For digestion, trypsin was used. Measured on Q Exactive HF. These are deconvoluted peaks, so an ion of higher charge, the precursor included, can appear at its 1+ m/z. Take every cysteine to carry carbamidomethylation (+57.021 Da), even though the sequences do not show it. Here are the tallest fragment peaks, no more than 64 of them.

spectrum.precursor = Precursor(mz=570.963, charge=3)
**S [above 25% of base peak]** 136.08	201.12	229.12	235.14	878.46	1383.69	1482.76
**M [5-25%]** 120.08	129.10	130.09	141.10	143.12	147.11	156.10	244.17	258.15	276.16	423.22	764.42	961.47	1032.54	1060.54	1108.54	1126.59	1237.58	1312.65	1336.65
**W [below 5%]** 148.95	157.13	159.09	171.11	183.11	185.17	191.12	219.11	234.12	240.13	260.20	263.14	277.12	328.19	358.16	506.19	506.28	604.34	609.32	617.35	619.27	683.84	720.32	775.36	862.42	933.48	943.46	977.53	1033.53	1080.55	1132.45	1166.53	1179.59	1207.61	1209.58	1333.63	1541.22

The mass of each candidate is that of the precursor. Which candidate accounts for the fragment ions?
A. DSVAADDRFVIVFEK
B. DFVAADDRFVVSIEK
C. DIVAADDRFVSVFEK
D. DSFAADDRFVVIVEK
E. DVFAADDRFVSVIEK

(C)
b and y ions matched in the spectrum: 3 for A, 4 for B, 11 for C, 3 for D and 4 for E.

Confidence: confident
Fragment assignments:
- 201.12: a2
- 1482.76: y13
- 1383.69: y12
- 229.12: b2
- 120.08: immonium F
- 147.11: y1
- 129.10: y1-H2O
- 258.15: y2-H2O
- 1126.59: y9
- 130.09: y1-NH3
- 423.22: y3
- 1312.65: y11
- 276.16: y2
- 143.12: int VA-CO
- 328.19: b3
- 171.11: int VA
- 609.32: y5
- 506.28: y8 2+
- 277.12: int FE
- 683.84: y12-NH3 2+